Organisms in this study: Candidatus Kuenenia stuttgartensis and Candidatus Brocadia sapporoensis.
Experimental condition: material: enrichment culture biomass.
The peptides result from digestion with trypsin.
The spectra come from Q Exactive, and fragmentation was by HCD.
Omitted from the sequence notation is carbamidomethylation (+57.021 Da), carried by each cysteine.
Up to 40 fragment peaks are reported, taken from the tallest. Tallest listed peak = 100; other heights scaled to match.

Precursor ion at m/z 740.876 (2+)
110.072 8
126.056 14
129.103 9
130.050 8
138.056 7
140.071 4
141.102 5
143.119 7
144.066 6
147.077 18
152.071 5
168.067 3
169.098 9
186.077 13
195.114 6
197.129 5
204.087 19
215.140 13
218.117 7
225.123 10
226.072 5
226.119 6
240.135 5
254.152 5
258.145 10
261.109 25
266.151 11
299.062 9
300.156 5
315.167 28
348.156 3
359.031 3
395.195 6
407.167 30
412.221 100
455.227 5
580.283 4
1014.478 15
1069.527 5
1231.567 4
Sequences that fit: {"EKVGNSPQTQPPAQ": 0.90}
Calculated monoisotopic mass: 1479.7318 Da; Explained intensity: 49%; Backbone bonds with an ion: 5 of 13; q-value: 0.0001; Taxon: Kuenenia stuttgartiensis; Order not fixed by the main ion series: E1-K2, V3-Q10
Peak labels:
110.072 8 ?
126.056 14 ?
129.103 9 ?
130.050 8 y1-NH3+
138.056 7 ?
140.071 4 ?
141.102 5 int(PA-CO)
143.119 7 ?
144.066 6 ?
147.077 18 y1+
152.071 5 ?
168.067 3 ?
169.098 9 int(PA)
186.077 13 ?
195.114 6 int(PP)
197.129 5 ?
204.087 19 ?
215.140 13 ?
218.117 7 y2+
225.123 10 ?
226.072 5 ?
226.119 6 int(PQ)
240.135 5 b2-H2O+
254.152 5 ?
258.145 10 b2+
261.109 25 ?
266.151 11 int(PPA)
299.062 9 ?
300.156 5 ?
315.167 28 y3+
348.156 3 ?
359.031 3 ?
395.195 6 y4-NH3+
407.167 30 ?
412.221 100 y4+
455.227 5 int(PQTQ)
580.283 4 ?
1014.478 15 ?
1069.527 5 b10+
1231.567 4 ?